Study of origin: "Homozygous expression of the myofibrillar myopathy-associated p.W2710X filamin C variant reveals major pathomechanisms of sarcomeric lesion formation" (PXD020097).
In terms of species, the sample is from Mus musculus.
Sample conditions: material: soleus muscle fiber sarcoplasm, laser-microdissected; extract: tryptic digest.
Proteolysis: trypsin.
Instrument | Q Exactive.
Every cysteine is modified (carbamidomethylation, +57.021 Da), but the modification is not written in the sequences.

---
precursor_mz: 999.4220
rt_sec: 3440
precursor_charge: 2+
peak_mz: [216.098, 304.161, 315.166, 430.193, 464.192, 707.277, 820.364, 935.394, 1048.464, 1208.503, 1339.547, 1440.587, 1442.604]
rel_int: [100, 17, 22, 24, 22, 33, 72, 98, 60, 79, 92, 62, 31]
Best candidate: TNVDQTMCLDINECER, 99%
Theoretical neutral mass: 1996.8289 Da; Explained intensity: 96%; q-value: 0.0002; Protein's organism: Mus musculus; Measured neutral mass: 1996.829 Da; Residues the ladder does not order: T1-N2, N12-E13, E15-R16
What each peak is: 216.098 = b2 | 304.161 = y2 | 315.166 = b3 | 430.193 = b4 | 464.192 = y3 | 707.277 = y5 | 820.364 = y6 | 935.394 = y7 | 1048.464 = y8 | 1208.503 = y9 | 1339.547 = y10 | 1440.587 = y11